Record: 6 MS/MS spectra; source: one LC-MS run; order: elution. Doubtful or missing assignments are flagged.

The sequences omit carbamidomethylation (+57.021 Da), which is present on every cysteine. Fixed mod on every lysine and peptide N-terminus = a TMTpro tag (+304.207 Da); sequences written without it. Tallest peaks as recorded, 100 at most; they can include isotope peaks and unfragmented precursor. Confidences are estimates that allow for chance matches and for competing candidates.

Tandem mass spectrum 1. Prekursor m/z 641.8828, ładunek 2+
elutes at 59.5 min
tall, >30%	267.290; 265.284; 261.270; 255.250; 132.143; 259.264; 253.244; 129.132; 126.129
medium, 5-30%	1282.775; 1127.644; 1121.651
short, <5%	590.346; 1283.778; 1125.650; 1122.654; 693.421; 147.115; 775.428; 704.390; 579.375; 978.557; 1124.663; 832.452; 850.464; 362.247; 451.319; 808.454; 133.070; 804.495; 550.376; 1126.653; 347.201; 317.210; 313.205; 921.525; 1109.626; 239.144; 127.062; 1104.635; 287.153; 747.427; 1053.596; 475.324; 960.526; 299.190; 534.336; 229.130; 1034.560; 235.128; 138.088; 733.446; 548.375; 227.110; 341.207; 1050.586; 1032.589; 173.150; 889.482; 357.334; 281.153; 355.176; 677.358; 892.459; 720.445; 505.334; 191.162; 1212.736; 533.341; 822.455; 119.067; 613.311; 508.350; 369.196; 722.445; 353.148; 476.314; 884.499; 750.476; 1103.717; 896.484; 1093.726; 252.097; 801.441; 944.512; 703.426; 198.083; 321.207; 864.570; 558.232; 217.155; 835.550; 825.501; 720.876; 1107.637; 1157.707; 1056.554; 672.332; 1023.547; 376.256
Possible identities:
1) GLDNAGK (0.90)
Annotated peaks: reporter (132.143), reporter (129.132), reporter (126.129), b3 (590.346), y4 (693.421), b5 (775.428), b4 (704.390), y3 (579.375), b6 (832.452), y1 (451.319), y5 (808.454), y6 (921.525), a5 (747.427), b2 (475.324)

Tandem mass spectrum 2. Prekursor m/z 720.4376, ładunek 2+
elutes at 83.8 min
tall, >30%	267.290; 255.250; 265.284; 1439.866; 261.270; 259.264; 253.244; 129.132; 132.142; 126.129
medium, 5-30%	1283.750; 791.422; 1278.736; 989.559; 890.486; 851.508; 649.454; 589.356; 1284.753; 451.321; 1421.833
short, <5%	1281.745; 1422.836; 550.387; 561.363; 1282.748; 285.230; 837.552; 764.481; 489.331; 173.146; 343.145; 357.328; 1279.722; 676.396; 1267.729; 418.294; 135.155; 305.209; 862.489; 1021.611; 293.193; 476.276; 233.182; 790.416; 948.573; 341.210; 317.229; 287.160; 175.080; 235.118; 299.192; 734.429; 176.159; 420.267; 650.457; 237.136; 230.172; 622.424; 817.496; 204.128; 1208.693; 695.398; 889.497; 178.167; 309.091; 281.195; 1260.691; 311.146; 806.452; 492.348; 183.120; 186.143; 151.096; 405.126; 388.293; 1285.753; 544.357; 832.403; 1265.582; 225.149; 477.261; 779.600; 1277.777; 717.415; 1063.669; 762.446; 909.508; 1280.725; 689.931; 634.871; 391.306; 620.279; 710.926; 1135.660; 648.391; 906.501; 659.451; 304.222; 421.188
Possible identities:
1) NGISDVVK (0.90)
Annotated peaks: p (1439.866), reporter (129.132), reporter (132.142), reporter (126.129), b5 (791.422), b7 (989.559), b6 (890.486), y5 (851.508), y3 (649.454), b3 (589.356), y1 (451.321), y2 (550.387), a3 (561.363), y4 (764.481), b4 (676.396), reporter (135.155), a6 (862.489), y7 (1021.611), b2 (476.276), y3 isotope (650.457)

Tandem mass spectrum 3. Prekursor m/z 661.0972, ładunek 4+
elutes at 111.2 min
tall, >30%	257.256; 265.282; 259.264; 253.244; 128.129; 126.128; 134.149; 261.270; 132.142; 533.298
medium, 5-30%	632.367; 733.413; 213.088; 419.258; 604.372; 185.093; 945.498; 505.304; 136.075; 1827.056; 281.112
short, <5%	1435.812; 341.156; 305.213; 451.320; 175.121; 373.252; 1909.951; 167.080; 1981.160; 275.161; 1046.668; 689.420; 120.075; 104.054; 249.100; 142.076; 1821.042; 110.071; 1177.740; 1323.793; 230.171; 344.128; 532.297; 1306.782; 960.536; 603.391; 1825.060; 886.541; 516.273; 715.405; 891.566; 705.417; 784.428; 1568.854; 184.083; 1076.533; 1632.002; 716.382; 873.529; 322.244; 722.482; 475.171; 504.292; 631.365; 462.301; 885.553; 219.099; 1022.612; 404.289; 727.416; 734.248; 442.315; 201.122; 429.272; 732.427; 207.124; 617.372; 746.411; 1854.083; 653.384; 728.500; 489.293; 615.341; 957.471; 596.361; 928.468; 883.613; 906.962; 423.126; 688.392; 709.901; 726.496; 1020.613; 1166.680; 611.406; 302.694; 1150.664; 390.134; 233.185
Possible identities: unknown

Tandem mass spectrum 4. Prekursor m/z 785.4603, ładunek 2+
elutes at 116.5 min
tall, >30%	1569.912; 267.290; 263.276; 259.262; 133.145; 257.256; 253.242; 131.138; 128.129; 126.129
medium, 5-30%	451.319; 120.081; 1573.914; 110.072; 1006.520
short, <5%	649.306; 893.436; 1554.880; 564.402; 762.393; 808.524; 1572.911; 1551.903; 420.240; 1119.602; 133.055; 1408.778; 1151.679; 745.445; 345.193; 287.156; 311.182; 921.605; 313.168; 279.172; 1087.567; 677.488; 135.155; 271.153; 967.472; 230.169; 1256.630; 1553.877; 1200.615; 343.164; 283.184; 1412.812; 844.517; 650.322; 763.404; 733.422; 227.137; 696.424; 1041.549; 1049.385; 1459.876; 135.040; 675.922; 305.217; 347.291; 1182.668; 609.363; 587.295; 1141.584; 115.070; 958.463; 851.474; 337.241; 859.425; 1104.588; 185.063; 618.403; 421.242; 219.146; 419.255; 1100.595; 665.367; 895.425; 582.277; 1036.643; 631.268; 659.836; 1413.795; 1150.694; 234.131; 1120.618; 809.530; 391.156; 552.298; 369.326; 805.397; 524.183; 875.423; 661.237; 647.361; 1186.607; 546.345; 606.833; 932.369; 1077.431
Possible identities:
1) DNDIMLIK (0.85)
2) anything else (0.15)
Annotated peaks: p (1569.912), reporter (133.145), reporter (131.138), reporter (128.129), reporter (126.129), y1 (451.319), b6 (1006.520), b3 (649.306), b5 (893.436), y2 (564.402), b4 (762.393), y4 (808.524), b1 (420.240), b7 (1119.602), y5 (921.605), y3 (677.488), reporter (135.155), b1 isotope (421.242), y6 (1036.643), y7 (1150.694), y4 isotope (809.530), b5-H2O (875.423)

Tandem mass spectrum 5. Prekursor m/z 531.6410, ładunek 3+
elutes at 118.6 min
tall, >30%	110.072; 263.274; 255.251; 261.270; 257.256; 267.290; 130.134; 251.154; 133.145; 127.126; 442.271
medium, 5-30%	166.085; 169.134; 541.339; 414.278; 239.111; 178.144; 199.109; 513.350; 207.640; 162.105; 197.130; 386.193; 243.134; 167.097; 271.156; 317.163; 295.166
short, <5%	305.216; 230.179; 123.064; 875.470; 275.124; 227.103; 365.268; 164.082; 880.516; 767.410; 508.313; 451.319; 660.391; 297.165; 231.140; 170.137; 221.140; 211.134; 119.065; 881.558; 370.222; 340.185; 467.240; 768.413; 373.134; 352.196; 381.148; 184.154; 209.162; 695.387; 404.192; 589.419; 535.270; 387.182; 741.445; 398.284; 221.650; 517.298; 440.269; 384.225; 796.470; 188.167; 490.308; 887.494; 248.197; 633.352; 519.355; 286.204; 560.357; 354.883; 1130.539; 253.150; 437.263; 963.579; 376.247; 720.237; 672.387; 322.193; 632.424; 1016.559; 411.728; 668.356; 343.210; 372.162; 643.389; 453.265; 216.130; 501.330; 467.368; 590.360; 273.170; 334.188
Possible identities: not identified

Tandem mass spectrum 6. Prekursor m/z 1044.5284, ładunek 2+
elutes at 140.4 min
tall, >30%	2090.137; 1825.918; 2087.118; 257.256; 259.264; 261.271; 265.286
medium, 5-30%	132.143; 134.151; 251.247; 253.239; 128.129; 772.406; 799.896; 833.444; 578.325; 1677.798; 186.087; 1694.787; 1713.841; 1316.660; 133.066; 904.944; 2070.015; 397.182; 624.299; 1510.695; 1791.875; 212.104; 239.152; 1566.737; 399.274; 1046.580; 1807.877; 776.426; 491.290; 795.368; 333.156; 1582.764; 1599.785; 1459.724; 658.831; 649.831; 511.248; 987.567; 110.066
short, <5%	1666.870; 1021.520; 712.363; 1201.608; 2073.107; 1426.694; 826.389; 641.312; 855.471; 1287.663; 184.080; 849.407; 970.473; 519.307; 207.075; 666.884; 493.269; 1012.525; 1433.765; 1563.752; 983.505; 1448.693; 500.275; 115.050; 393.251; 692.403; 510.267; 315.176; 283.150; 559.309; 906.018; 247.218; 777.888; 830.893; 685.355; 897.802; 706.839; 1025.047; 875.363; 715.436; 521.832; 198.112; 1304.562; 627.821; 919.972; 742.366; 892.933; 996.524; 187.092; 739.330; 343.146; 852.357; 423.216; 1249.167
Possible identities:
1) WSPTGPGTNNPNANLML (0.70)
2) anything else (0.30)
Annotated peaks: b15 (1825.918), reporter (132.143), reporter (134.151), reporter (128.129), y7 (772.406), b5 (833.444), b2 (578.325), b14-H2O (1694.787), b10 (1316.660), b12-NH3 (1510.695), b15-H2O (1807.877), b4 (776.426), b1 (491.290)

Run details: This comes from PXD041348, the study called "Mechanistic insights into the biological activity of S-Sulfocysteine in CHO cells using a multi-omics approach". The sample was prepared from Cricetulus griseus. Conditions of this sample: run type: fraction series; strain: CHO-K1 GS; material: cells; extract: tryptic peptides, high pH reversed-phase fraction; fraction: fraction 3. Proteins were digested with trypsin. Note that the instrument was timsTOF Pro.